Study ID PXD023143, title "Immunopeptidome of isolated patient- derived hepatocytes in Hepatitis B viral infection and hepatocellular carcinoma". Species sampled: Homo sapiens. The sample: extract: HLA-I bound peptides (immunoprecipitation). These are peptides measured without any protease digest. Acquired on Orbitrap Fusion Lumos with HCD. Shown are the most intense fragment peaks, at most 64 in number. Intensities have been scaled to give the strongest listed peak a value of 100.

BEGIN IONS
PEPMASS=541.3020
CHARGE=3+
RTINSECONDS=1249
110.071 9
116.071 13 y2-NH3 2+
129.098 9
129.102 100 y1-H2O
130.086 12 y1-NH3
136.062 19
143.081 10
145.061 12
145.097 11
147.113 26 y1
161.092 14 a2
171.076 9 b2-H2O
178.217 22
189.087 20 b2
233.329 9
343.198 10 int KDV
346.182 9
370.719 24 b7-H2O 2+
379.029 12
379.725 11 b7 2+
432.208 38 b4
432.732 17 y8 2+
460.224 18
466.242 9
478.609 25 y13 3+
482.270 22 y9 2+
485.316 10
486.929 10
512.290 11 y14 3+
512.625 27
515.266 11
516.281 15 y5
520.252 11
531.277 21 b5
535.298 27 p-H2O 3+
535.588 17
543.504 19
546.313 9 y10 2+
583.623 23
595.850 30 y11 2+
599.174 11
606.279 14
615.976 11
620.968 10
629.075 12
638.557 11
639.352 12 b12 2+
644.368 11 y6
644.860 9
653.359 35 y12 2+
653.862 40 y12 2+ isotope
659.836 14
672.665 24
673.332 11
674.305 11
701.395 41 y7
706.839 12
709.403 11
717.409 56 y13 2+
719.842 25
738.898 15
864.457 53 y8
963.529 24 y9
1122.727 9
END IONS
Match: STKDVKVYGKGNPTK - 99%
Calculated mass: 1620.8835 Da; Explained intensity: 60%; Bonds covered: 12 of 14; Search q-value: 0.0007; Species: Homo sapiens; Precursor neutral mass: 1620.884 Da; Order taken from the database: G11-N12, P13-T14